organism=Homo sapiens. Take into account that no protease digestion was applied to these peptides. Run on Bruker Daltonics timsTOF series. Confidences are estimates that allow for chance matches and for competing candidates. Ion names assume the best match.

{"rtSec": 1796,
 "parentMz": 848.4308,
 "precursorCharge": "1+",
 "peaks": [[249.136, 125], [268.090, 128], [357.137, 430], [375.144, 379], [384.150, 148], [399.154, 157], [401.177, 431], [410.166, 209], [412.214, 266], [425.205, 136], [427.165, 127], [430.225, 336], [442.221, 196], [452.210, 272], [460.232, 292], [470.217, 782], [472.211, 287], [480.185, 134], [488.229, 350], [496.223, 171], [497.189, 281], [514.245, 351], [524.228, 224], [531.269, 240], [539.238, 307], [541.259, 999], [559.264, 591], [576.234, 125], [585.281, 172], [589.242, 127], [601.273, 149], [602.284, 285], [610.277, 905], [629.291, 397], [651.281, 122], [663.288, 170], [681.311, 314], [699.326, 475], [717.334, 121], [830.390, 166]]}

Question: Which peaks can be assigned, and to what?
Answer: {"375.144": "b4", "488.229": "b5", "559.264": "b6", "717.334": "b8", "357.137": "b4-H2O", "470.217": "b5-H2O", "541.259": "b6-H2O", "699.326": "b8-H2O", "531.269": "a6"}

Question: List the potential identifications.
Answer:
1. SEASLASAL (prob. 0.95)